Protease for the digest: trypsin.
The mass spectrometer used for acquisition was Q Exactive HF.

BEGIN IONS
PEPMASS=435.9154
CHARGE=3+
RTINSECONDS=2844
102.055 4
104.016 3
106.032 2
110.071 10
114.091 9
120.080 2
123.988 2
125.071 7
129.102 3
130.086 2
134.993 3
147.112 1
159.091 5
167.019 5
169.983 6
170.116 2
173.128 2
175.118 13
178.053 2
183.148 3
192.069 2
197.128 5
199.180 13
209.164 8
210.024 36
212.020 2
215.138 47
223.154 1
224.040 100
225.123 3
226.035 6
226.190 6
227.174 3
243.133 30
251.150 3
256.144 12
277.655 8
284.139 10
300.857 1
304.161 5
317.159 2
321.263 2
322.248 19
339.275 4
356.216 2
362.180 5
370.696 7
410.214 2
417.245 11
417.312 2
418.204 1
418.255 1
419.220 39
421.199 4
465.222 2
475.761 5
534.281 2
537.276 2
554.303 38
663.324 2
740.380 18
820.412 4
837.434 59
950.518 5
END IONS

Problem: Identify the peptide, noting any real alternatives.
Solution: IELLPWHLER
Reliability: 0.99

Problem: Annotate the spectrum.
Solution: y6 = 837.434, a2 = 215.138, y6++ = 419.220, y4 = 554.303, b2 = 243.133, y5 = 740.380, internal LL-CO = 199.180, y1 = 175.118, internal PW-CO = 256.144, y3 = 417.245, internal PW = 284.139, imm. H = 110.071, y4++ = 277.655, y5++ = 370.696, y2 = 304.161, y7++ = 475.761, imm. W = 159.091, y5-NH3++ = 362.180, y7 = 950.518, internal PWH = 421.199, y6-NH3 = 820.412, imm. E = 102.055, internal LL = 227.174, internal HL = 251.150, b2-H2O = 225.123, y4-NH3 = 537.276, y6-H2O++ = 410.214, b3 = 356.216, internal PWHLE = 663.324, internal LPWH = 534.281, internal HL-CO = 223.154

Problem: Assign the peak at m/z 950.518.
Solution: m/z: 950.518 | Ion: y7 | Description: the last 7 residues (LPWHLER), charge 1+